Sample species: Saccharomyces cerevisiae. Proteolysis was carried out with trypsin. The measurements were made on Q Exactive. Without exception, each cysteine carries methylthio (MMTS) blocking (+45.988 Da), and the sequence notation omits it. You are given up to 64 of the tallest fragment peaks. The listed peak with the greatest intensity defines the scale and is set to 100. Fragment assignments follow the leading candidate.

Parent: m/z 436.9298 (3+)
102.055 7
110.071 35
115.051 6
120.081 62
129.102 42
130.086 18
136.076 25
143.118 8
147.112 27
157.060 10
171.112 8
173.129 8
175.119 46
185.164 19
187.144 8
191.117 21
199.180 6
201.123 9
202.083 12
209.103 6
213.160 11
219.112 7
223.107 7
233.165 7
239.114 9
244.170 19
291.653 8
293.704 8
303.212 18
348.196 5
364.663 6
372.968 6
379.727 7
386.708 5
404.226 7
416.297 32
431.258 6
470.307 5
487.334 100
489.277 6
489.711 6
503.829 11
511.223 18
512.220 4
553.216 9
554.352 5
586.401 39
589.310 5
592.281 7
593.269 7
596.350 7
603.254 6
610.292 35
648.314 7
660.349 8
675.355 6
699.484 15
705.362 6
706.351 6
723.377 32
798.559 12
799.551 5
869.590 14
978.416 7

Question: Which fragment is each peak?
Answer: H immonium = 110.071, int(AV-28) = 143.118, int(AV) = 171.112, y1 = 175.119, int(VL-28) = 185.164, b2 = 202.083, int(HA) = 209.103, int(VL) = 213.160, int(TH) = 239.114, y4(2+) = 244.170, y5(2+) = 293.704, y2 = 303.212, y3 = 416.297, y4-17 = 470.307, y4 = 487.334, y9(2+) = 503.829, b5 = 511.223, y10(2+) = 554.352, y5 = 586.401, b6-18 = 592.281, b6-17 = 593.269, b6 = 610.292, y6 = 699.484, b7-18 = 705.362, b7-17 = 706.351, b7 = 723.377, y7 = 798.559, y8 = 869.590

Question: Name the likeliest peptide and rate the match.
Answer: SNTHAVLVALKR 99%

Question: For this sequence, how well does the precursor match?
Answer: The mass error is +0.2 ppm, as the calculated m/z is 436.9297.

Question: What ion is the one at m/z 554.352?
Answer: The annotation at m/z 554.352 is y10(2+), which stands for the last 10 residues (THAVLVALKR), charge 2+.